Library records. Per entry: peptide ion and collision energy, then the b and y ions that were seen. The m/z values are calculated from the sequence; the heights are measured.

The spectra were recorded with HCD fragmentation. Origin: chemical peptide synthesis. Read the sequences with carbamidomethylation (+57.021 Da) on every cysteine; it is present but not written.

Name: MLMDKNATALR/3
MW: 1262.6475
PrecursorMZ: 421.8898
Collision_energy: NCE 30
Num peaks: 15
175.119 36 y1
245.132 26 b2
288.203 10 y2
359.240 27 y3
387.235 32 y7(2+)
444.749 33 y8(2+)
460.288 51 y4
510.269 52 y9(2+)
531.325 62 y5
566.811 26 y10(2+)
645.368 100 y6
733.337 2 b6
773.463 20 y7
888.490 35 y8
1019.530 3 y9

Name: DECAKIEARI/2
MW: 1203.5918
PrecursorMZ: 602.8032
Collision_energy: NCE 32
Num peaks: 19
132.102 93 y1
245.077 54 b2
288.203 7 y2
359.240 52 y3
365.235 8 y6(2+)
400.753 7 y7(2+)
405.107 56 b3
476.145 15 b4
480.768 100 y8(2+)
488.283 76 y4
537.256 25 b9(2+)
545.290 60 y9(2+)
601.367 98 y5
604.240 3 b5
717.324 13 b6
729.462 63 y6
800.499 52 y7
846.366 8 b7
960.530 25 y8

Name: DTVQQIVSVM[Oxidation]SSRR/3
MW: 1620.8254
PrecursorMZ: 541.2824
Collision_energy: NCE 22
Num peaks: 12
217.082 18 b2
316.150 4 b3
419.714 3 y7(2+)
444.209 4 b4
469.248 34 y8(2+)
505.284 2 y4
525.790 16 y9(2+)
572.267 2 b5
589.819 41 y10(2+)
653.848 100 y11(2+)
685.352 1 b6
703.383 64 y12(2+)

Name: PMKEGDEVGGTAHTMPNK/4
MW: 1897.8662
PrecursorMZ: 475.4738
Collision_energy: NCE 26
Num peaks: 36
131.081 2 y2(2+)
147.113 21 y1
229.101 3 b2
261.156 3 y2
329.647 16 b6(2+)
357.195 2 b3
358.208 24 y3
364.181 12 y6(2+)
371.522 4 y11(3+)
394.168 22 b7(2+)
399.700 3 y7(2+)
437.200 10 b13(3+)
443.702 17 b8(2+)
450.224 8 y8(2+)
470.882 12 b14(3+)
472.213 10 b9(2+)
478.735 10 y9(2+)
486.238 4 b4
489.249 10 y4
507.245 100 y10(2+)
514.562 4 b15(3+)
543.260 6 b5
551.248 7 b11(2+)
556.779 23 y11(2+)
557.598 17 y16(3+)
586.766 4 b12(2+)
590.297 18 y5
601.278 37 y17(3+)
621.301 8 y12(2+)
658.286 5 b6
707.325 4 y14(2+)
727.356 4 y6
771.340 6 b15(2+)
771.846 11 y15(2+)
787.329 13 b7
1013.483 3 y10

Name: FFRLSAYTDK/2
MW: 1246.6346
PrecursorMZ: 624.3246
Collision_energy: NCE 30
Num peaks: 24
147.113 100 y1
262.140 97 y2
295.144 5 b2
326.184 1 b5(2+)
361.703 1 b6(2+)
363.187 57 y3
443.235 4 b7(2+)
451.245 15 b3
477.256 3 y8(2+)
493.758 5 b8(2+)
526.251 14 y4
550.790 7 y9(2+)
551.272 6 b9(2+)
564.329 6 b4
597.288 8 y5
651.361 12 b5
684.320 10 y6
722.398 42 b6
797.404 9 y7
885.462 55 b7
953.505 4 y8
986.509 35 b8
1100.573 2 y9
1101.536 78 b9

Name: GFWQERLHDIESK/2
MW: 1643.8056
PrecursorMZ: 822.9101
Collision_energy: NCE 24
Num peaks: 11
234.145 21 y2
363.187 16 y3
476.271 64 y4
585.278 18 b9(2+)
591.298 20 y5
706.341 100 b11(2+)
720.865 22 y11(2+)
749.857 47 b12(2+)
804.379 49 b6
1169.549 71 b9
1282.633 17 b10

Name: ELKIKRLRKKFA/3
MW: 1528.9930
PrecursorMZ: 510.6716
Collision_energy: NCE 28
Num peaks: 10
237.123 13 y2
243.134 7 b2
384.758 6 b6(2+)
493.313 5 y4
523.851 13 y8(2+)
580.393 40 y9(2+)
644.440 100 y10(2+)
647.446 14 b10(2+)
700.982 11 y11(2+)
720.980 10 b11(2+)

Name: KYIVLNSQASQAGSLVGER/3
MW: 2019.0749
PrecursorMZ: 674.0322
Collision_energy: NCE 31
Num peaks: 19
175.119 32 y1
292.166 7 b2
361.183 24 y3
405.250 13 b3
409.742 10 b7(2+)
460.251 31 y4
504.318 24 b4
509.290 11 b9(2+)
573.336 16 y5
617.402 17 b5
660.367 14 y6
717.389 100 y7
788.426 94 y8
916.485 42 y9
946.536 16 b8
1003.517 25 y10
1017.573 13 b9
1074.554 10 y11
1104.605 10 b10

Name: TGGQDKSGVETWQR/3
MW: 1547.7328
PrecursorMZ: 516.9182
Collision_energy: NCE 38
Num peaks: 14
159.076 51 b2
175.119 100 y1
216.098 13 b3
303.178 45 y2
489.257 43 y3
545.786 12 y9(2+)
590.305 79 y4
603.299 10 y10(2+)
719.347 64 y5
724.350 23 y13(2+)
731.332 24 b8
830.400 14 b9
875.437 33 y7
962.469 61 y8

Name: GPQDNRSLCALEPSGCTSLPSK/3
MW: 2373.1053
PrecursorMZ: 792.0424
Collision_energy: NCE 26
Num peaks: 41
147.113 2 y1
155.081 1 b2
234.145 2 y2
283.140 1 b3
331.198 20 y3
396.700 1 y7(2+)
398.167 2 b4
434.717 1 b8(2+)
444.282 3 y4
514.733 5 b9(2+)
517.253 55 y10(2+)
531.314 2 y5
550.251 24 b10(2+)
581.774 2 y11(2+)
606.793 16 b11(2+)
632.361 4 y6
668.311 2 b6
671.314 27 b12(2+)
719.841 1 b13(2+)
753.850 1 y14(2+)
755.343 2 b7
763.357 1 b14(2+)
792.392 27 y7
849.413 7 y8
868.427 7 b8
922.407 1 b17(2+)
931.959 1 y17(2+)
936.445 9 y9
988.980 1 y18(2+)
1022.465 2 b19(2+)
1028.458 3 b9
1033.498 100 y10
1046.494 2 y19(2+)
1099.495 12 b10
1110.523 2 y20(2+)
1162.541 17 y11
1212.579 9 b11
1275.625 4 y12
1341.622 28 b12
1346.662 2 y13
1506.693 1 y14